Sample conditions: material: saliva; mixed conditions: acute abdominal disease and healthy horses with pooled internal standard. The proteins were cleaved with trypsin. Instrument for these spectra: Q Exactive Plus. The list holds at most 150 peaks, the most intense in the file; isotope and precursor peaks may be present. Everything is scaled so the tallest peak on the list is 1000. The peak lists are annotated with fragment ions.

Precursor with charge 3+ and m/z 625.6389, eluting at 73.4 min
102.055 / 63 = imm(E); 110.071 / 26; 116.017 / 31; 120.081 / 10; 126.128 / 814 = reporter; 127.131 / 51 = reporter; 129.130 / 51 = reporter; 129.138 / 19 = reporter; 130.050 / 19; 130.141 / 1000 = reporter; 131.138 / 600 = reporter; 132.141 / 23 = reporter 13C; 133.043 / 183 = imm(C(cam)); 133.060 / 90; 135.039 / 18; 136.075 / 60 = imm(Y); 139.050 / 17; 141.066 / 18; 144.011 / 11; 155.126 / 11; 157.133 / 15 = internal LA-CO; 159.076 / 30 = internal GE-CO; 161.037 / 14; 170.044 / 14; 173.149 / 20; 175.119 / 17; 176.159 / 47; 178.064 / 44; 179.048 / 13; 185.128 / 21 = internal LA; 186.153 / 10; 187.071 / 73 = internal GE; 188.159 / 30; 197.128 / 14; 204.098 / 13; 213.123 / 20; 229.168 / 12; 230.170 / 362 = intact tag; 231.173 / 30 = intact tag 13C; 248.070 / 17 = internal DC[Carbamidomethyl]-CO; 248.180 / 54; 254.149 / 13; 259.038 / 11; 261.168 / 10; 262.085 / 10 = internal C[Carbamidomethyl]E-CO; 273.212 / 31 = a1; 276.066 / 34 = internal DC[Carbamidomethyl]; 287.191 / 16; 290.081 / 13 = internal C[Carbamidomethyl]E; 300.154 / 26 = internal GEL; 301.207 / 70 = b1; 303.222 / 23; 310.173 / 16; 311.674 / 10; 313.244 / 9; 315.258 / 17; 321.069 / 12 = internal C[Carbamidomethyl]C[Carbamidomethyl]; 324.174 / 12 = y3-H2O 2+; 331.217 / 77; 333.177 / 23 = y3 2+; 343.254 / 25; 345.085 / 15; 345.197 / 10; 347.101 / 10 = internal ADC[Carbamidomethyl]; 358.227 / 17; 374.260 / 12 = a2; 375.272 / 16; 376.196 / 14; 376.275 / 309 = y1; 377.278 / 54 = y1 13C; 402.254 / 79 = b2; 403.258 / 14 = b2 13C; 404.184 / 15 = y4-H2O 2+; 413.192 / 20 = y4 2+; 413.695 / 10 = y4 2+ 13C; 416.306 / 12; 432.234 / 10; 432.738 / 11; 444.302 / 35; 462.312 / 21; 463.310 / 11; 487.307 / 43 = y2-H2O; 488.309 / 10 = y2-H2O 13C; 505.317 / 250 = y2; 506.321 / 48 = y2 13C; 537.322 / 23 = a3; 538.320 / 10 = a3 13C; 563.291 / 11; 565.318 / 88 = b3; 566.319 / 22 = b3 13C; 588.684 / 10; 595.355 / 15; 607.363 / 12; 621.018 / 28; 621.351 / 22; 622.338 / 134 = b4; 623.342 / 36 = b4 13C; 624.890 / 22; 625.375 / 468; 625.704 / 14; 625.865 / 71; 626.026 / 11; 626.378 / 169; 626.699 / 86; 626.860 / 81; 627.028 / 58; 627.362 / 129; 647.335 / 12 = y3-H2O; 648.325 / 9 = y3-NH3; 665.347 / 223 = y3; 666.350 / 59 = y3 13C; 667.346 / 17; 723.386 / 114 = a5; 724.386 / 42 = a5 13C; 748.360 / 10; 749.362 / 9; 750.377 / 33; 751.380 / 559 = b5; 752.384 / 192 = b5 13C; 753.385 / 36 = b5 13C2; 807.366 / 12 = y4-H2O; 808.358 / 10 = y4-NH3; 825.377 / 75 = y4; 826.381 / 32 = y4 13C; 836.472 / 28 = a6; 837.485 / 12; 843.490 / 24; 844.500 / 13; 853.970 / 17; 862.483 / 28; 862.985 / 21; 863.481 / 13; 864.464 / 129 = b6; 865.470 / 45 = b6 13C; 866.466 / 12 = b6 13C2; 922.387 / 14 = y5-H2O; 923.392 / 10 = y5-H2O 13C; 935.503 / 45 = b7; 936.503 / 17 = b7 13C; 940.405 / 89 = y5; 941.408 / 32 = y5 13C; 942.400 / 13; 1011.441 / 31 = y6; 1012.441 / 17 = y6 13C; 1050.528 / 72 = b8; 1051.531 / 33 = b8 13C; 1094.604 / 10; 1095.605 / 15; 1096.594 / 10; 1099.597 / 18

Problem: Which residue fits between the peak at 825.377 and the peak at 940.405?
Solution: Observed difference: 115.028. Matching residue: aspartate (D). Residue mass: 115.027.

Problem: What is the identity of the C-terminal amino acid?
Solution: It is lysine (K).

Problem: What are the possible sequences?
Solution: [TMT6plex]-ATYGELADC[Carbamidomethyl]C[Carbamidomethyl]EK[TMT6plex] [firm, 99%]

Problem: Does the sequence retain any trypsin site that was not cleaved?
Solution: Count: 0.